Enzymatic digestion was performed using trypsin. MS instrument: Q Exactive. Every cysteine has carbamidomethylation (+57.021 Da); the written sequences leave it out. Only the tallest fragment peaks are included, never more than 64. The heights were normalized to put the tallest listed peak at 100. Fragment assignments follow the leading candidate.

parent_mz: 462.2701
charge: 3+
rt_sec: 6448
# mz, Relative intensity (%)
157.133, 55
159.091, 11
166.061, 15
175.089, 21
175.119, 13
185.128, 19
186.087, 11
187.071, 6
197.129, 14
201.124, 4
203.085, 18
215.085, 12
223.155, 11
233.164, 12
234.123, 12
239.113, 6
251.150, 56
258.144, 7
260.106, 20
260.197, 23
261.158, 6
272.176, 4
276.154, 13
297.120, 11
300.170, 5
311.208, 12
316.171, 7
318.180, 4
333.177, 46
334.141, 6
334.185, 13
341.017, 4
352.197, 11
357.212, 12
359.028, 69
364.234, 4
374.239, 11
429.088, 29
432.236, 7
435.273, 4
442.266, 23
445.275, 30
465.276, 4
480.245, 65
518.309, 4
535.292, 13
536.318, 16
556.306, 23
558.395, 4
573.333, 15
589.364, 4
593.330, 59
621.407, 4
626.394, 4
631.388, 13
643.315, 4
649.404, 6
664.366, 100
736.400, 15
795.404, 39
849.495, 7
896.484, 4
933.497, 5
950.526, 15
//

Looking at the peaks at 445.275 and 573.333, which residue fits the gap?
With a residue mass of 128.059, glutamine (Q) matches the gap of 128.058.

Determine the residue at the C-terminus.
Lysine (K).

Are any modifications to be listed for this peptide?
No, nothing to report.

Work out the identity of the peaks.
260.197: y2+, 374.239: y3+, 445.275: y4+, 573.333: y5+, 736.400: y6+, 950.526: y8+, 185.128: b2+, 435.273: b4+, 536.318: b5+, 649.404: b6+, 357.212: y3-NH3+, 556.306: y5-NH3+, 933.497: y8-NH3+, 535.292: y9-H2O++, 518.309: b5-H2O+, 631.388: b6-H2O+, 157.133: a2+, 621.407: a6+, 334.185: int. LHT-H2O, 352.197: int. LHT, 364.234: int. LLH

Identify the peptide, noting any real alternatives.
ALLHTLYQANLK, probability 99%